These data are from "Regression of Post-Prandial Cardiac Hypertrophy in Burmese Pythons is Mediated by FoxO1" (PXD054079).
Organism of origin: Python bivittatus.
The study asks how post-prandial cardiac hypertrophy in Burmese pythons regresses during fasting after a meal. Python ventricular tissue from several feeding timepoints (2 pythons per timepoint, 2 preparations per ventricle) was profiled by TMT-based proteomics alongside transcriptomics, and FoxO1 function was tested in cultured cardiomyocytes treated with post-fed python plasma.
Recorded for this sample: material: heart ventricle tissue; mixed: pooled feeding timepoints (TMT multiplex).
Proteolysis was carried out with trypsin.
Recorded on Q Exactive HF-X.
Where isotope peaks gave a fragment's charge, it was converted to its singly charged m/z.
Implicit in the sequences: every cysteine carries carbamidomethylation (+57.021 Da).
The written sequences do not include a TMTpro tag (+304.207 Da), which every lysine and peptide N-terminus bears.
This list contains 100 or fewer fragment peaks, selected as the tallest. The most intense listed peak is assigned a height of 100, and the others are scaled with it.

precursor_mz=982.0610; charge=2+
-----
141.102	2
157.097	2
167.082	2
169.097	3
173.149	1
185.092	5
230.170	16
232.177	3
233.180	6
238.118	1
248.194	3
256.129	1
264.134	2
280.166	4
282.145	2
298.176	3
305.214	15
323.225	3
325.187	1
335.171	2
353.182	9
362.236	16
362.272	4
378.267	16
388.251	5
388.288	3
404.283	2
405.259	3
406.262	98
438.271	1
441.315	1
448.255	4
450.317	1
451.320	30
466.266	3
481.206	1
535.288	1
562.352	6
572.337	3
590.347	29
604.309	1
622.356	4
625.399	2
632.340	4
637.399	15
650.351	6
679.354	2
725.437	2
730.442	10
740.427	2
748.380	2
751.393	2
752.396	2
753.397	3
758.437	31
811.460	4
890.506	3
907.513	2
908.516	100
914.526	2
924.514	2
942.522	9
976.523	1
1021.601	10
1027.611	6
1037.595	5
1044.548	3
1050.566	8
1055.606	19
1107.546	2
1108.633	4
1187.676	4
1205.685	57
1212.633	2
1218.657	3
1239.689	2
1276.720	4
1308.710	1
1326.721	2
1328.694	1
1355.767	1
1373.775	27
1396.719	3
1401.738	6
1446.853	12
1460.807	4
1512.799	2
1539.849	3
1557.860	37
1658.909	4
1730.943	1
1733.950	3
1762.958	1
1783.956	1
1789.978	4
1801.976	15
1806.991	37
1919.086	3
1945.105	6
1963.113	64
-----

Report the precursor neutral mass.
Subtract 1.00728 from the m/z and multiply the result by 2: 1962.107 Da.

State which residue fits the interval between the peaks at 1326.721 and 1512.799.
A residue mass of 186.079, that of tryptophan (W), matches the observed gap of 186.078.

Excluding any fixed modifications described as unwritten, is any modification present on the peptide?
No, none to report.

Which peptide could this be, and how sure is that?
TPSPAPSLPSSWK
Estimated confidence: very strong

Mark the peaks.
141.102 → internal PA-28
157.097 → internal PS-28
167.082 → internal PS-18
169.097 → internal PA
185.092 → internal PS
238.118 → internal SPA-18
256.129 → internal SPA
264.134 → internal PSP-18
280.166 → internal PSL-18
282.145 → internal PSP
298.176 → internal PSL
305.214 → cleaved tag
353.182 → internal PSPA
378.267 → a1
406.262 → b1
451.320 → y1
466.266 → internal PAPSL
562.352 → a3
572.337 → b3-18
590.347 → b3
637.399 → y2
730.442 → a5
740.427 → b5-18
758.437 → b5
811.460 → y4
890.506 → y5-18
908.516 → y5
914.526 → a7
924.514 → b7-18
942.522 → b7
1021.601 → y6
1027.611 → a8
1037.595 → b8-18
1055.606 → b8
1108.633 → y7
1187.676 → y8-18
1205.685 → y8
1239.689 → b10
1276.720 → y9
1308.710 → b11-18
1326.721 → b11
1355.767 → y10-18
1373.775 → y10
1460.807 → y11
1512.799 → b12
1539.849 → y12-18
1557.860 → y12
1963.113 → parent

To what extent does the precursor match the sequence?
Against the calculated m/z of 982.0609, the error is +0.1 ppm.